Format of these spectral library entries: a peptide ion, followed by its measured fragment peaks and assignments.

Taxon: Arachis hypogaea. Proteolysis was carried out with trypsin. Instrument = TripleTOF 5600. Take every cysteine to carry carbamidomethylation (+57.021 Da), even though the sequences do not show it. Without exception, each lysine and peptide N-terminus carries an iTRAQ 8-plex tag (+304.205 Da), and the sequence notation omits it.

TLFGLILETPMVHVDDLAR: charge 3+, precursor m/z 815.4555
> 136.075 999
> 836.535 645
> 949.605 608 "b6+"
> 723.429 602 "b4+"
> 219.195 519
> 1152.608 499
> 255.086 483
> 259.091 478
> 723.457 476
> 201.181 458
> 159.090 456
> 688.357 414 "y6+"
> 519.350 399 "b2+"
> 175.117 375 "y1+"
> 666.414 371 "b3+"
> 227.105 351
> 497.251 350
> 723.400 327
> 305.201 309
> 1152.566 302 "y10+"
> 429.230 293
> 418.296 291
> 323.216 291
> 145.109 290
> 229.102 289
> 413.215 288 "y7++"
> 420.236 288
> 617.346 287
> 406.254 270 "b1+"
> 474.262 269 "y4+"
> 404.277 268
> 1018.533 257
> 365.169 253
> 1253.672 239
> 836.506 229 "b5+"
> 924.504 228 "y8+"
> 834.469 215
> 825.435 212 "y7+"
> 998.510 210
> 589.297 206 "y5+"
P(correct): 0.99

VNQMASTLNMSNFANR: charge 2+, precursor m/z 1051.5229
> 2102.022 999 "precursor+"
> 404.275 89 "b1+"
> 646.383 64 "b3+"
> 1043.006 51 "precursor-NH3++"
> 1043.525 49
> 1325.661 45
> 953.439 43 "y8+"
> 305.209 40
> 376.284 38 "a1+"
> 771.393 38
> 848.453 38 "b5+"
> 518.306 33
> 1254.611 33 "y11+"
> 1456.644 33 "y13+"
> 754.377 30
> 201.180 29
> 143.105 29
> 451.319 28
> 1167.551 27 "y10+"
> 145.098 27
> 507.268 26 "y4+"
> 141.095 26
> 175.117 25 "y1+"
> 1093.617 25
> 623.284 24
> 221.193 24
> 147.106 24
> 735.378 23
> 518.329 22 "b2+"
> 203.181 22
> 640.315 22
> 641.289 21
> 494.227 20
> 1206.649 20
> 1394.703 20 "b10+"
> 163.105 20
> 1067.520 20
> 566.256 20
> 918.484 20
> 420.233 19
P(correct): 0.99

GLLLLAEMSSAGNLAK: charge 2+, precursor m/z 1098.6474
> 451.317 999 "y1+"
> 259.092 884
> 397.181 548
> 911.537 432
> 701.490 411 "b4+"
> 219.195 384
> 201.180 358
> 362.237 356 "b1+"
> 508.334 355
> 849.525 334
> 1074.614 321
> 522.358 320 "y2+"
> 840.472 319
> 401.170 311
> 701.462 303
> 1075.593 301
> 911.494 300
> 243.114 282
> 305.212 281 "cleaved tag"
> 147.107 264
> 746.284 263
> 475.315 261 "b2+"
> 782.438 260
> 962.609 258
> 143.099 243
> 145.110 243
> 814.571 243 "b5+"
> 1014.665 243 "b7+"
> 1145.673 239 "b8+"
> 1165.539 226
> 1495.850 225
> 257.095 223
> 1289.598 223
> 564.396 222
> 693.407 222
> 316.148 222
> 520.231 215
> 1302.663 215
> 1382.772 210
> 840.518 207
P(correct): 0.99

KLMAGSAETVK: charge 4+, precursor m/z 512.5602
> 451.317 999 "y1+"
> 201.180 460
> 850.585 282 "b2+"
> 110.071 252
> 136.077 247
> 219.191 235
> 369.257 200 "b1++"
> 1196.718 194 "b6+"
> 1178.704 194 "b6-H2O+"
> 203.185 190
> 143.101 164
> 323.220 159
> 305.204 158
> 1497.842 156 "b9+"
> 1479.836 145 "b9-H2O+"
> 1052.665 140 "b4+"
> 491.317 123 "b3++"
> 205.189 118
> 145.105 112
> 305.207 111
> 305.219 111
> 532.329 111
> 1249.757 111
> 1267.787 111
> 173.131 106
> 698.901 106 "b8++"
> 1109.685 105 "b5+"
> 550.377 101 "y2+"
> 147.107 100
> 223.199 94
> 588.338 94
> 634.369 93
> 688.417 93
> 1168.718 89 "a6+"
> 550.395 88
> 221.190 88
> 851.477 85
> 981.673 84
> 418.295 83
> 163.109 82
P(correct): 0.99